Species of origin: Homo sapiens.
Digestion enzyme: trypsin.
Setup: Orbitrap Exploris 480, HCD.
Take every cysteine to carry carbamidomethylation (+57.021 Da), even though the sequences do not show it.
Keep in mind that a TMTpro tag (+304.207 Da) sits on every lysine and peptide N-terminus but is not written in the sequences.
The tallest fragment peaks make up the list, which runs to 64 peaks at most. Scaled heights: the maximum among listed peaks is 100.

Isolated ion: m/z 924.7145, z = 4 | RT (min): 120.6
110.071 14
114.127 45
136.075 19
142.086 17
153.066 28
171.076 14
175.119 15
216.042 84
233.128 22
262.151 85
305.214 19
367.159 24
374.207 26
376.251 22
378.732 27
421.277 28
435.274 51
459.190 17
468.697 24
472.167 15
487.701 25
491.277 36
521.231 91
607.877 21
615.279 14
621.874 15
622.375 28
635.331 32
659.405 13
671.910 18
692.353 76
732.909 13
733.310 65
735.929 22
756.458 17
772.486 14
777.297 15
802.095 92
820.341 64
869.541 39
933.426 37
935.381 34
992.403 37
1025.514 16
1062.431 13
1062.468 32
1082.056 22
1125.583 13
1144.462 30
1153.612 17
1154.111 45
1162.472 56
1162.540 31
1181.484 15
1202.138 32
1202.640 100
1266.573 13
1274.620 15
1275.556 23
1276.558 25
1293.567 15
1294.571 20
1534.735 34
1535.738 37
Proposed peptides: {"ADGSGY(ph)GSTLPPEKLPYLVELSPDGSDSR": 0.99}
Error: +0.7 ppm; Intensity explained: 60%; Cleavages seen: 17 of 28; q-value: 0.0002; Precursor neutral mass: 3694.829 Da; Order taken from the database: G3-S4, S8-L10, P12-L15, P16-Y17, L18-V19, P23-D24, G25-D27
Ion assignments: 521.23 y_5+, 262.15 y_2+, 216.04 imm Y(ph), 692.35 b_5+, 733.31 y_7+, 820.34 y_8+, 1162.47 b_9-H2O+, 1154.11 y_18++ iso1, 869.54 int. PPEKL, 1535.74 y_14+ iso1, 933.43 y_9+, 992.40 b_7+, 491.28 b_2+, 935.38 b_6+, 1534.74 y_14+, 635.33 b_4+, 1202.14 y_19++, 1062.47 y_10+, 374.21 int. LPY, 1276.56 b_10-H2O+ iso1, 367.16 y_7++, 1275.56 b_10-H2O+, 376.25 b_1+, 1294.57 b_10+ iso1, 136.08 imm Y, 305.21 cleaved tag, 756.46 int. PPEK, 1153.61 y_18++, 175.12 y_1+, 1293.57 b_10+, 472.17 int. PDGSD, 1274.62 y_12+, 772.49 int. PEKL, 659.41 int. PEK